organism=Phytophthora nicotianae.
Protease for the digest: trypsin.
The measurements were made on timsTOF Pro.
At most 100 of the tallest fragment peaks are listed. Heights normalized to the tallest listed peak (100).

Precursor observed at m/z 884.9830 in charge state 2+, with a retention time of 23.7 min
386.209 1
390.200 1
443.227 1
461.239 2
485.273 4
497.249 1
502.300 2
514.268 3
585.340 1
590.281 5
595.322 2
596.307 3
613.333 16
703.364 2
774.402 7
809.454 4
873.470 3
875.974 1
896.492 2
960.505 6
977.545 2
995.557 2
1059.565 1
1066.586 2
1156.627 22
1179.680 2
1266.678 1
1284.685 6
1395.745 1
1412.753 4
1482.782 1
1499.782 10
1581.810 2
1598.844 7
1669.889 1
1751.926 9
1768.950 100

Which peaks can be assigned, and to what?
390.200 -> y3; 461.239 -> y4; 590.281 -> y5; 703.364 -> y6; 774.402 -> y7; 873.470 -> y8; 960.505 -> y9; 1059.565 -> y10; 1156.627 -> y11; 1284.685 -> y12; 1412.753 -> y13; 1499.782 -> y14; 1598.844 -> y15; 1669.889 -> y16; 485.273 -> b5; 613.333 -> b6; 809.454 -> b8; 896.492 -> b9; 995.557 -> b10; 1066.586 -> b11; 1179.680 -> b12; 443.227 -> y4-H2O; 1266.678 -> y12-H2O; 1581.810 -> y15-NH3; 595.322 -> b6-H2O; 596.307 -> b6-NH3; 977.545 -> b10-H2O; 585.340 -> a6; 875.974 -> p-H2O 2+; 1768.950 -> p

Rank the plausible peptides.
1. VAVSQQPVSVAIEADQK: secure

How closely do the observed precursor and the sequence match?
Calculation gives m/z 884.9756, hence an error of +8.3 ppm.

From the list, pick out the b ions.
b5, b6, b8, b9, b10, b11 and b12.

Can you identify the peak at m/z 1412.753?
At m/z 1412.753: y13, corresponding to the last 13 residues (QQPVSVAIEADQK), charge 1+.

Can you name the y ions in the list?
y3, y4, y5, y6, y7, y8, y9, y10, y11, y12, y13, y14, y15 and y16.